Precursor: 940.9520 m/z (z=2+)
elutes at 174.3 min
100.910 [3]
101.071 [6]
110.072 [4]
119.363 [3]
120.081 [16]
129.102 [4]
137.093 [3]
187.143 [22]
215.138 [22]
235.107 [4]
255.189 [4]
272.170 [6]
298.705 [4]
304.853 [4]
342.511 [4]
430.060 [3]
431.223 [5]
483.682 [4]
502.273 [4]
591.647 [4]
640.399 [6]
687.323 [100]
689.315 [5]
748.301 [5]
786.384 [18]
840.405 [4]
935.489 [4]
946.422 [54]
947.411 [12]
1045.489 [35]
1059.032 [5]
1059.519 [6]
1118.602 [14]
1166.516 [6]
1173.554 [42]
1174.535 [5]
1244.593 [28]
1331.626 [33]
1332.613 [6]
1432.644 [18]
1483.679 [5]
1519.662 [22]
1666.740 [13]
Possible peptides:
1. TLFSTSAQVC(+57.02)VPTGC(+57.02)PR 0.99
Mods: carbamidomethylation on C10 and carbamidomethylation on C15 | Calculated mass: 1879.8921 Da | Mass error: -1.4 ppm | Intensity explained: 74% | Backbone bonds with an ion: 10 of 16 | Protein: Mucin-5AC (MUC5AC, P98088) | Protein's organism: Homo sapiens | Neutral mass: 1879.889 Da | Residues whose order the peaks leave open: T1-L2, F3-S4, P12-C15, P16-R17
Assigned peaks:
y6	687.32
y8	946.42
y10	1173.55
y9	1045.49
y12	1331.63
y11	1244.59
b2	215.14
a2	187.14
y7	786.38
y13	1432.64
F immonium	120.08
y15	1666.74
Q immonium	101.07
y2	272.17
b4-H2O	431.22
b9	935.49
int(FS)	235.11

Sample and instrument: Sample: Homo sapiens. Sample conditions: fraction: 02. How were the ions fragmented? By HCD.